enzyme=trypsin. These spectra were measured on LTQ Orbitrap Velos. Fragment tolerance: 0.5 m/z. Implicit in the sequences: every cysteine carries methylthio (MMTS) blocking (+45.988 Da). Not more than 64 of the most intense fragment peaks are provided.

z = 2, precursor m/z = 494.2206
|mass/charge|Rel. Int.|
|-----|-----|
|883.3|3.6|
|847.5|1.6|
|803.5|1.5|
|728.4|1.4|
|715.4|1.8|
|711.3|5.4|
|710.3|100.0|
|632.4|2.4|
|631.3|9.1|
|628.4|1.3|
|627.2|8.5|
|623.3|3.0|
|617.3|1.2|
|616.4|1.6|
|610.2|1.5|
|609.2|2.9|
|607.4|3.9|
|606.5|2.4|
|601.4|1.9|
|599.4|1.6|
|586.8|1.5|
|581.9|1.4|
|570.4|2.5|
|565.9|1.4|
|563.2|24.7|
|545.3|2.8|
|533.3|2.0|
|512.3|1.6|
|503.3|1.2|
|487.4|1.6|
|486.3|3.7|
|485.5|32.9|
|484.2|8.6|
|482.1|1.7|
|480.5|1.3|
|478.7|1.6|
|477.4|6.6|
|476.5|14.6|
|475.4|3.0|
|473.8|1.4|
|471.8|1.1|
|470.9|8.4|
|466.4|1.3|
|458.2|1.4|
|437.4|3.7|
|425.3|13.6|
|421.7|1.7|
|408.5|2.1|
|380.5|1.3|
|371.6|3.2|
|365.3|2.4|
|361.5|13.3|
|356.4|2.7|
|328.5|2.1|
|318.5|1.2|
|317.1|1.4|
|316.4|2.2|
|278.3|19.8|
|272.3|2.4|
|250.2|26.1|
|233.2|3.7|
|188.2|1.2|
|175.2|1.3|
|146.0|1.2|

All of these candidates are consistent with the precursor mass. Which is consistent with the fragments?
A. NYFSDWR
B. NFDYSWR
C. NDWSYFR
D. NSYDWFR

The answer is A. Matched fragment ions of the b and y series: 10 for A, 4 for B, 4 for C and 5 for D.

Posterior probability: 0.99
Annotation: {"710.3": "y5", "485.5": "prec-H2O++", "250.2": "a2", "563.2": "y4", "278.3": "b2", "476.5": "y3", "425.3": "b3", "361.5": "y2", "484.2": "a4", "627.2": "b5", "711.3": "y5 isotope", "437.4": "y6++", "609.2": "b5-H2O", "545.3": "y4-H2O", "408.5": "b3-NH3"}